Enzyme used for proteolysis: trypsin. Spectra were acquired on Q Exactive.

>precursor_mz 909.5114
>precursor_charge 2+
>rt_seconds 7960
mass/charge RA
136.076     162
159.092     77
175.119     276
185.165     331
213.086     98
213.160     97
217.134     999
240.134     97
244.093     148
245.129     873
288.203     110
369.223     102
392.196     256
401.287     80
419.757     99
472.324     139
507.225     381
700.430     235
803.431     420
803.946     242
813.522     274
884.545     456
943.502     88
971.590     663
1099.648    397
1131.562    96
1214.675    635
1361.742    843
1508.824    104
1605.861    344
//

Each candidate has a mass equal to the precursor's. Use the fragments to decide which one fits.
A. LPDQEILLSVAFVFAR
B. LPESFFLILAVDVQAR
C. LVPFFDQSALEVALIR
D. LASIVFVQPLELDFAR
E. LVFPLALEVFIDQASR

It's C: LVPFFDQSALEVALIR. Matched b and y ions stand at 1 for A, 1 for B, 14 for C, 1 for D and 5 for E.

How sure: 99%
Annotated peaks: 175.119 [y(1)] | 185.165 [a(2)] | 213.160 [b(2)] | 217.134 [int(PF-CO)] | 244.093 [int(DQ)] | 245.129 [int(PF)] | 288.203 [y(2)] | 392.196 [int(PFF)] | 401.287 [y(3)] | 472.324 [y(4)] | 507.225 [int(PFFD)] | 700.430 [y(6)] | 803.431 [y(14)++] | 813.522 [y(7)] | 971.590 [y(9)] | 1099.648 [y(10)] | 1214.675 [y(11)] | 1361.742 [y(12)] | 1508.824 [y(13)] | 1605.861 [y(14)]